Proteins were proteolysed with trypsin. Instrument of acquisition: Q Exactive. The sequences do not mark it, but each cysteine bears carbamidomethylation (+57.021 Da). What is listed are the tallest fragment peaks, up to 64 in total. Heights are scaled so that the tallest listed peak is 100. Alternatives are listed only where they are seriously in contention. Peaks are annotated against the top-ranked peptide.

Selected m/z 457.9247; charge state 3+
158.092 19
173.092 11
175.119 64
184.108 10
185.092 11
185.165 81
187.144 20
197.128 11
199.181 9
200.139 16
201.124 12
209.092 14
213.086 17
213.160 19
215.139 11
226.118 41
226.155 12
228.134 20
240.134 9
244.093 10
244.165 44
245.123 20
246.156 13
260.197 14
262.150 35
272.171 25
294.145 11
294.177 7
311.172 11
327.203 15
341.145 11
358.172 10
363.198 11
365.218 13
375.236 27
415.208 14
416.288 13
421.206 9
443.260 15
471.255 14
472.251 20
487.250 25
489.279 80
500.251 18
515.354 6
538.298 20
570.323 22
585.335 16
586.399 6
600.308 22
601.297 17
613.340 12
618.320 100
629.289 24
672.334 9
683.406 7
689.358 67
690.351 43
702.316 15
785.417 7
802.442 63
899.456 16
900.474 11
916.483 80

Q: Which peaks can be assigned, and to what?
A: y1 (175.119), y2 (262.150), y3 (375.236), y4 (489.279), y5 (618.320), y6 (689.358), y7 (802.442), y8 (916.483), b2 (213.160), b5 (570.323), b6 (683.406), y1-NH3 (158.092), y2-NH3 (245.123), y4-NH3 (472.251), y5-H2O (600.308), y5-NH3 (601.297), y6-NH3 (672.334), y7-NH3 (785.417), y8-NH3 (899.456), a2 (185.165), internal NL-CO (200.139), internal IS (201.124), internal NL (228.134), internal EN (244.093), internal DKN (358.172), internal LDKN (471.255)

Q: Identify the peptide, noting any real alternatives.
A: VLDKNLAENISR (secure, 99%)

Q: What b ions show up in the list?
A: b2, b5 and b6.